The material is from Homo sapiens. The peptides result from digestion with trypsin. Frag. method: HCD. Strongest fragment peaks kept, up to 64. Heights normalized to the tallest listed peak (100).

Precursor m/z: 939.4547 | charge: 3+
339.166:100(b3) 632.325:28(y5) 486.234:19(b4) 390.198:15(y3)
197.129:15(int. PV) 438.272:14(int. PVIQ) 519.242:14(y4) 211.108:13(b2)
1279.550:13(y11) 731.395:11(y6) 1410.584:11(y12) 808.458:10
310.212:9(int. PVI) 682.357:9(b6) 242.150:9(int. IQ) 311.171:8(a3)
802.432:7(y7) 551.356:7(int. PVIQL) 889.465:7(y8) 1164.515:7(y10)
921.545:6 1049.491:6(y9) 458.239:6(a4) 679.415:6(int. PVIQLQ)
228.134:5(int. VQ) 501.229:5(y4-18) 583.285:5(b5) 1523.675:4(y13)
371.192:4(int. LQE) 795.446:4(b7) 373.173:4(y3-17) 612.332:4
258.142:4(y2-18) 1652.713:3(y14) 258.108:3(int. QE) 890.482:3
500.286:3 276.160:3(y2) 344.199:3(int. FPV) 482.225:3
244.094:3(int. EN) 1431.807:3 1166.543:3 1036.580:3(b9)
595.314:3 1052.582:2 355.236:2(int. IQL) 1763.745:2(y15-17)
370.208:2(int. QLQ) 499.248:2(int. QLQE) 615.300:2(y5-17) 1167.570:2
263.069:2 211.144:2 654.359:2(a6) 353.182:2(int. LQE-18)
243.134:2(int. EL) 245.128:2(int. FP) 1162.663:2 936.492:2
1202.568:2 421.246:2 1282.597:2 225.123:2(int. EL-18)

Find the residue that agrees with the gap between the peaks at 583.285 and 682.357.
The two peaks differ by 99.072; this matches valine (V), residue mass 99.068.

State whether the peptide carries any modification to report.
Yes, record cyclisation to pyroglutamate on the N-terminus and carbamidomethylation on C16.

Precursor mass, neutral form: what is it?
A neutral mass of 2815.342 Da follows from (m/z − 1.00728) × 3.

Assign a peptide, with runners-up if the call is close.
(-17.03)-QVQFPVIQLQELMDDC(+57.02)SAVLENEK
How sure: 99%
Next best: none found